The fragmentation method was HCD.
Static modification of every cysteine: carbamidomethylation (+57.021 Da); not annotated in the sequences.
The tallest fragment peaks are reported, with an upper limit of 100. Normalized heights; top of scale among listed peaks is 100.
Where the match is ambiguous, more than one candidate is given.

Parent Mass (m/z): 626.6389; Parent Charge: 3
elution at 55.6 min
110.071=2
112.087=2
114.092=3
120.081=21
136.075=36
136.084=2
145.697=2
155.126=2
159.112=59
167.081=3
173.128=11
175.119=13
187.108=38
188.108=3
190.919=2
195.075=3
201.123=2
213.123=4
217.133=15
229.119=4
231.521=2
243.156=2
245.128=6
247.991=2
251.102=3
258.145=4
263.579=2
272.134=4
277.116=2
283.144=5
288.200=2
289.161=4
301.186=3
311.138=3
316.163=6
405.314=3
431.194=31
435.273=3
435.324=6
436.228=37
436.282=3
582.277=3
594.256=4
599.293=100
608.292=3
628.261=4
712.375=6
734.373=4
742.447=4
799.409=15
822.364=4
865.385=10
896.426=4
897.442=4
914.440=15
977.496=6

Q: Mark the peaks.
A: y4 at 599.293, a2 at 159.112, b2 at 187.108, y3 at 436.228, imm Y at 136.075, internal-PFAD at 431.194, imm F at 120.081, internal-PF-28 at 217.133, y6 at 799.409, y7 at 914.440, y1 at 175.119, internal-SI-28 at 173.128, internal-APF at 316.163, internal-PF at 245.128, y5 at 712.375, internal-YF-28 at 283.144, b3 at 258.145, y7-18 at 896.426, y2-17 at 272.134, internal-PFADY at 594.256, y2 at 289.161, internal-LD at 229.119, internal-YF at 311.138, imm R-17 at 112.087, internal-SI at 201.123

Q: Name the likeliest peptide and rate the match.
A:
1) SVAPFADYLDSIYFNR, 0.99

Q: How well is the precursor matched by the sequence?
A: The m/z calculates to 626.6405, so the error is -2.5 ppm.

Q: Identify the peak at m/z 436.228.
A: m/z 436.228 corresponds to y3, i.e. the last 3 residues (FNR), charge 1+.

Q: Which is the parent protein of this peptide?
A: G protein-coupled receptor kinase 6 (GRK6, P43250), residues 154 to 169.